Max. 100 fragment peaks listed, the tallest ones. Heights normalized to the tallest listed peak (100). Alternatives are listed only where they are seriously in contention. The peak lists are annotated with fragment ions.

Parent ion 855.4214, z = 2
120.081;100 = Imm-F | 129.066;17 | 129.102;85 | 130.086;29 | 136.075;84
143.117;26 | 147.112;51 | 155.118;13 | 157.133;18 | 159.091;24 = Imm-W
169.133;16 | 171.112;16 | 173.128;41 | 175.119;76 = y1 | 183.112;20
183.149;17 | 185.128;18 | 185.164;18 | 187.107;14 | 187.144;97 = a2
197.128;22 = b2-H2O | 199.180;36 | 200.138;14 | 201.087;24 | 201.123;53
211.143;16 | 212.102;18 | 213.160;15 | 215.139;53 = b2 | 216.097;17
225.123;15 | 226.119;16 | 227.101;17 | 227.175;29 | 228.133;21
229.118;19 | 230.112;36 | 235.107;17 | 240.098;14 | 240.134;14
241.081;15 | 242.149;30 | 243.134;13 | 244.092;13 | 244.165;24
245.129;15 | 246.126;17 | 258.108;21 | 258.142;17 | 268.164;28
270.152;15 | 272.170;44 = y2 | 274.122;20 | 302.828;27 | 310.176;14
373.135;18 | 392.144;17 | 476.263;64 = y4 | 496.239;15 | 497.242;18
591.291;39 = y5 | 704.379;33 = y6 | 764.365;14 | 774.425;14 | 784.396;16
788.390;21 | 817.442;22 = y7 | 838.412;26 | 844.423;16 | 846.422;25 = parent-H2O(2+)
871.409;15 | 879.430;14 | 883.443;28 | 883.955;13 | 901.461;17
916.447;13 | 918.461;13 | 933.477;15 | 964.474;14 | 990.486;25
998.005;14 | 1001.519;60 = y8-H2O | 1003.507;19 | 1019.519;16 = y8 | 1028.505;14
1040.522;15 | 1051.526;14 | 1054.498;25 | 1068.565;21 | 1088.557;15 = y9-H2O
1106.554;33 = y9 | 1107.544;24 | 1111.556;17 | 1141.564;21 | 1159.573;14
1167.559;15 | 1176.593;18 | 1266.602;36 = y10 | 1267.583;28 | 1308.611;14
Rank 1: TLTQC[+57.0215]SW[+15.9949]LLDGFPR
Estimated confidence: strong, 90%
Other possibilities: none in contention
PTMs: carbamidomethylation on C5 and oxidation on W7
Elemental formula: C76H116N20O23S
Calculated mass: 1708.8243 Da
Explained intensity: 30%
Backbone bonds with an ion: 10 of 13
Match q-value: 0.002

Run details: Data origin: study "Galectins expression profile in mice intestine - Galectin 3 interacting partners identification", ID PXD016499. The sample is from Mus musculus. Digestion enzyme: trypsin. Fragmented using HCD.